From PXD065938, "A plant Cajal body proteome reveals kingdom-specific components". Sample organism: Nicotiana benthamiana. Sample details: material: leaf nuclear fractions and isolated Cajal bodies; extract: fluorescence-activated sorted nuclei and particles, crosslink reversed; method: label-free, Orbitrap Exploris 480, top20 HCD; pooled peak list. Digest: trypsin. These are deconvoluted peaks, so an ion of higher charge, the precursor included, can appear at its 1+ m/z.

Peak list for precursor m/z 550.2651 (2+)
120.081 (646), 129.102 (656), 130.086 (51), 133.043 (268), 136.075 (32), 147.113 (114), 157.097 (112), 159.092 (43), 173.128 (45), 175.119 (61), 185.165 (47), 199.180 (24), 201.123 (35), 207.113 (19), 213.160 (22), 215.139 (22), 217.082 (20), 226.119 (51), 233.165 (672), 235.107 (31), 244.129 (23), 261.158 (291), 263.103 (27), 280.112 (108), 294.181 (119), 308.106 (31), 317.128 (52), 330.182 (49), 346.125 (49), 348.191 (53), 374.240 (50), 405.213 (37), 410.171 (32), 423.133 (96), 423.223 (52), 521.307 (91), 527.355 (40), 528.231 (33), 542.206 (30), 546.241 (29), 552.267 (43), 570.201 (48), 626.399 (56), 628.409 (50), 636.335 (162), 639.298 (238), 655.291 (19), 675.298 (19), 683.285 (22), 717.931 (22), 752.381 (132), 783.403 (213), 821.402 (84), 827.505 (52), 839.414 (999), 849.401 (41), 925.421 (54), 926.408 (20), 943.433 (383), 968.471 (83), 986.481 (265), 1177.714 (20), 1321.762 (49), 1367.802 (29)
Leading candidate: GVC(+57.02)FDFLNK
Chance of being right: 99%
Next best: none close
Modifications: carbamidomethylation on C3; Elemental formula: C50H74N12O14S; Calculated monoisotopic mass: 1098.5168 Da; Backbone bonds with an ion: 7 of 8; Measured neutral mass: 1098.516 Da; Stretches of unproven order: G1-V2
Identified fragments:
147.113,y1
261.158,y2
374.240,y3
521.307,y4
636.335,y5
783.403,y6
943.433,y7
157.097,b2
317.128,b3
130.086,y1-NH3
244.129,y2-NH3
925.421,y7-H2O
926.408,y7-NH3
129.102,a2
410.171,FDF internal
423.133,C(+57.02)FD internal
570.201,C(+57.02)FDF internal
120.081,immonium F
133.043,immonium C(cam)